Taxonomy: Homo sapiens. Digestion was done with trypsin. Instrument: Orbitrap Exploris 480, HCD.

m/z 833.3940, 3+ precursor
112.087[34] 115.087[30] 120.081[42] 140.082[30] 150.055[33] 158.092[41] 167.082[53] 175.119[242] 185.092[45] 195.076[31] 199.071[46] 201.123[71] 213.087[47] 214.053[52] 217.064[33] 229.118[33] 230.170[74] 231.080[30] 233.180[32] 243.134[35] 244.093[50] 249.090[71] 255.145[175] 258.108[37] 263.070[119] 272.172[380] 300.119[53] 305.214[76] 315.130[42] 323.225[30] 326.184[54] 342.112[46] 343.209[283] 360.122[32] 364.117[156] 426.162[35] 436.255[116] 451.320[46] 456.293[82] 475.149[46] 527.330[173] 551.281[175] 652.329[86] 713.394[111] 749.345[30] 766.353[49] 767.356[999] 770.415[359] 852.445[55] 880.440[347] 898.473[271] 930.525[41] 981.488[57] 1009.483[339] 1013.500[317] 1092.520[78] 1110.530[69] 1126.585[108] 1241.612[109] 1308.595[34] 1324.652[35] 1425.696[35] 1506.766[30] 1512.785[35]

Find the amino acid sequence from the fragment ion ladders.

Converting the precursor at m/z 833.3940 (3+) to neutral mass gives 2497.160 Da.

y-ion ladder, read starting at the C-terminus, from H2O plus a proton (19.018):
y1 175.119: +156.101 = R
y2 272.172: +97.053 = P
y3 343.209: +71.037 = A
y4 456.293: +113.084 = L/I
y5 527.330: +71.037 = A
y ion 713.394: +186.064 = a gap consistent with W, or A + D, or E + G
y ion 770.415: +57.021 = G
y ion 898.473: +128.058 = Q
y ion 1013.500: +115.027 = D
y ion 1126.585: +113.085 = L/I
y ion 1241.612: +115.027 = D
Last y -> MH+ (whole peptide): 1256.56 = an unread stretch

For the b series, read from the N-terminus and start from a proton (1.007):
b1 436.255: +435.248 = M with the terminal +304.21
b2 551.281: +115.026 = D
b3 652.329: +101.048 = T
b4 767.356: +115.027 = D
b5 880.440: +113.084 = L/I
b6 1009.483: +129.043 = E
b7 1110.530: +101.047 = T

Between the cleavages of b 1110.530 and y 1241.612, by the precursor mass: 147.03 = M(+15.99)

These singly charged ions give only part of the sequence: [+304.2071]-MDTDLETM[+15.9949]DLDQG<186.064>ALAPR. Mass does not tell L from I, so L stands for either.

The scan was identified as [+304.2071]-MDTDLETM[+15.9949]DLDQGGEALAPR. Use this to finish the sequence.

186.064 Da is GE, whose residues add up to 186.064.
Calculated mass 2497.164 Da; observed 2497.160 Da.

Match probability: 99%
Ions assigned:
112.087  imm(R-NH3)
158.092  y1-NH3
175.119  y1
201.123  internal-DL-CO
229.118  internal-DL
231.080  internal-TM[+15.9949]-H2O
243.134  internal-LE
244.093  internal-DQ
249.090  internal-TM[+15.9949]
255.145  y2-NH3
258.108  internal-GEA
263.070  internal-M[+15.9949]D
272.172  y2
305.214  cleaved tag
315.130  internal-GGEA
326.184  y3-NH3
343.209  y3
364.117  internal-TM[+15.9949]D
436.255  b1
456.293  y4
527.330  y5
551.281  b2
652.329  b3
713.394  y7
749.345  b4-H2O
767.356  b4
770.415  y8
852.445  a5
880.440  b5
898.473  y9
981.488  a6
1009.483  b6
1013.500  y10
1092.520  b7-H2O
1110.530  b7
1126.585  y11
1241.612  y12
1308.595  b9-CH4SO
1324.652  y13-CH4SO
1425.696  y14-CH4SO